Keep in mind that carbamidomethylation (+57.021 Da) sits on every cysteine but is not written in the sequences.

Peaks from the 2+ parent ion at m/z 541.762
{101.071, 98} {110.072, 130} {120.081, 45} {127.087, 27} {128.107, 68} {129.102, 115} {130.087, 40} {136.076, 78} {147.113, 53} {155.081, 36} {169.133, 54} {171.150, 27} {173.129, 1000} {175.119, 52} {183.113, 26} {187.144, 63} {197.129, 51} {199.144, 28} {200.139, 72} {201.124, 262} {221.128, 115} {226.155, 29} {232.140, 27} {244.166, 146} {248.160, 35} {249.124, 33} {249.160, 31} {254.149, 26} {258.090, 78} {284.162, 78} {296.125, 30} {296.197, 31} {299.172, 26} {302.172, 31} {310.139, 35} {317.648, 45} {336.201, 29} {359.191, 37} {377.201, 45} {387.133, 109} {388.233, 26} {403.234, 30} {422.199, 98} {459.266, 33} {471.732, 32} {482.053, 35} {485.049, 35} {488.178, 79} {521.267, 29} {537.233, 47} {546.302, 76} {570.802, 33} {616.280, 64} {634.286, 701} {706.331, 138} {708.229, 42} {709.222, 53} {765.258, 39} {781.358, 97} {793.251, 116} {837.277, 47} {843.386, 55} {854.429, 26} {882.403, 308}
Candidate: TVTFPCETK
Probability correct: 99%
Modifications: only the fixed ones | Chemical formula: C47H75N11O16S | Monoisotopic mass: 1081.5114 Da | Explained intensity: 64% | Backbone bonds with an ion: 7 of 8 | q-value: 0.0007
Peak assignments:
  120.081 F immonium
  129.102 y1-H2O
  130.087 y1-NH3
  147.113 y1
  173.129 a2
  183.113 b2-H2O
  201.124 b2
  221.128 internal-TF-CO
  248.160 y2
  249.124 internal-TF
  258.090 internal-PC
  284.162 b3-H2O
  302.172 b3
  317.648 y5(2+)
  359.191 y3-H2O
  377.201 y3
  387.133 internal-PCE
  537.233 y4
  546.302 b5
  616.280 y5-H2O
  634.286 y5
  706.331 b6
  781.358 y6
  882.403 y7

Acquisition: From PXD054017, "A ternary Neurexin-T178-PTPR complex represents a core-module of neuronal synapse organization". The study's record names Mus musculus and Rattus norvegicus. Protease: trypsin.